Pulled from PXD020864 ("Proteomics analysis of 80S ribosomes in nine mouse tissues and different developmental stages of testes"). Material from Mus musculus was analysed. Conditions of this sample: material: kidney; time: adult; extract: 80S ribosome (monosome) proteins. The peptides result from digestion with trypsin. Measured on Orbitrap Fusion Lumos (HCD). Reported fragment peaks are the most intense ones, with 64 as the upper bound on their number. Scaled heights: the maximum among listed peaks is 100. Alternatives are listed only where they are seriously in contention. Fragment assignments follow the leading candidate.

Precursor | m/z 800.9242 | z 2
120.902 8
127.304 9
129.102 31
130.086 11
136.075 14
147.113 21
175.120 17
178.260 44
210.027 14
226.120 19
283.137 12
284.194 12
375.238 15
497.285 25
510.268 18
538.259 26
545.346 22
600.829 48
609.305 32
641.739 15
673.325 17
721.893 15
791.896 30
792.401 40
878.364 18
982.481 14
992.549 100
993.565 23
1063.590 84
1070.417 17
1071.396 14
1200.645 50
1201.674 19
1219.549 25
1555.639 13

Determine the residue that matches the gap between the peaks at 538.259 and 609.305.
With a residue mass of 71.037, alanine (A) matches the gap of 71.046.

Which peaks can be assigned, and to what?
- 136.075: imm(Y)
- 175.120: y1
- 375.238: y3
- 510.268: a5
- 538.259: b5
- 545.346: y5
- 600.829: y11²⁺
- 609.305: b6
- 721.893: y13²⁺
- 792.401: precursor-NH3²⁺
- 992.549: y9
- 1063.590: y10
- 1200.645: y11

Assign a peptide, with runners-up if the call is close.
SAIEHAGNYIGISLR (prob. 0.99)

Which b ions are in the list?
b5 and b6.

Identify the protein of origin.
DnaJ heat shock protein family (Hsp40) member C13 (Dnajc13, D4AFX7), residues 193 to 207.

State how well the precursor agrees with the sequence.
By calculation the m/z is 800.9257, which means an error of -1.9 ppm.

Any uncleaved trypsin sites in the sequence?
None.